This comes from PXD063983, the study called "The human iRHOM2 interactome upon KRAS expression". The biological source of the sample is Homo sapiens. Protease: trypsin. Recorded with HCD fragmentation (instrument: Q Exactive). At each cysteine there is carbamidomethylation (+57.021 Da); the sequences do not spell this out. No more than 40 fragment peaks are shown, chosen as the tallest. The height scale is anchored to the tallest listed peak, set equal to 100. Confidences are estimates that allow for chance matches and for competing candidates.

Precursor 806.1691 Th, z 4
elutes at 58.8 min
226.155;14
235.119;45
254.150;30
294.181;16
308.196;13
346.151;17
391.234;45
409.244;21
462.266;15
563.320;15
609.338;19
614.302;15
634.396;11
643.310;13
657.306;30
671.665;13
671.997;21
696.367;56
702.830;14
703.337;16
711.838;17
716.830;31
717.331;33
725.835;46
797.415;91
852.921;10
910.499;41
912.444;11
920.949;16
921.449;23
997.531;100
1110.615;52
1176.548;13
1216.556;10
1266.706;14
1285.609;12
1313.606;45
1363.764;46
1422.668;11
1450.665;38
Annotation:
997.53	y9
797.42	y7
696.37	y6
1110.62	y10
1363.76	y13
235.12	b2
910.50	y8
254.15	internal PGV
409.24	internal PPLT
609.34	y5
346.15	b3-H2O
462.27	y4
563.32	internal PPLTPG
1266.71	y12
308.20	internal PPL
Ranking:
  HPEEM(+15.99)DRPHAPHPPLTPGVLSLTSFTSVR [probable]
Precursor mass error: +11.9 ppm
Share of listed intensity explained: 52%
Bond coverage: 10 of 28
Species: Homo sapiens
Neutral mass: 3220.647 Da
Residues the ladder does not order: H1-P2, E3-T16, G18-V19, T26-R29